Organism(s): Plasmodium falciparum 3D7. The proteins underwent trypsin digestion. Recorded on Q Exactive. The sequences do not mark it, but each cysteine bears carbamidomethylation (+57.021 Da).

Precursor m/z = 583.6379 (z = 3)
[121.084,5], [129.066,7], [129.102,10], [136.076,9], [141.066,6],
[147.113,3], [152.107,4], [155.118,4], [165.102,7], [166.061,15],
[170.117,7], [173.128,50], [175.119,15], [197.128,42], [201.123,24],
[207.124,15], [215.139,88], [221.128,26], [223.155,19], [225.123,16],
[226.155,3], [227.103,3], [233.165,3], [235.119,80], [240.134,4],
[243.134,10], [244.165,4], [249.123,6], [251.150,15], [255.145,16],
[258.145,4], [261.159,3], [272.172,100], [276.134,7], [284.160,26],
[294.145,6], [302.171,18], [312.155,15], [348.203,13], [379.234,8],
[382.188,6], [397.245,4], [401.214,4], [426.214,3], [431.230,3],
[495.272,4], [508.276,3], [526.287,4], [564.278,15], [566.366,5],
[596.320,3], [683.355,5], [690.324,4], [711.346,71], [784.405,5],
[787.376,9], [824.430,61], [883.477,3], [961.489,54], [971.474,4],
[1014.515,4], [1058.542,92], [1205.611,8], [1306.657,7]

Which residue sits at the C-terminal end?
R = arginine.

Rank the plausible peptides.
ELSLTFPHIFYEPR (99%)

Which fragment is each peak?
136.076 is Imm-Y | 173.128 is int LS-CO | 175.119 is y1 | 201.123 is int LS | 207.124 is int PH-CO | 215.139 is a2 | 221.128 is int TF-CO | 223.155 is int HI-CO | 225.123 is b2-H2O | 227.103 is int EP | 233.165 is int IF-CO | 235.119 is int PH | 243.134 is b2 | 249.123 is int TF | 251.150 is int HI | 255.145 is y2-NH3 | 261.159 is int IF | 272.172 is y2 | 302.171 is a3 | 312.155 is b3-H2O | 348.203 is int PHI | 382.188 is int FPH | 401.214 is y3 | 495.272 is int FPHI | 526.287 is b5-H2O | 564.278 is y4 | 711.346 is y5 | 787.376 is int PHIFYE | 824.430 is y6 | 961.489 is y7 | 1058.542 is y8 | 1205.611 is y9 | 1306.657 is y10

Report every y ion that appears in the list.
y1, y2, y3, y4, y5, y6, y7, y8, y9 and y10.

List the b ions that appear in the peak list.
b2.

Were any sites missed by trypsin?
It has none.

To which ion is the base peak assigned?
The ion observed at m/z 272.172 is y2. It represents the last 2 residues (PR), charge 1+.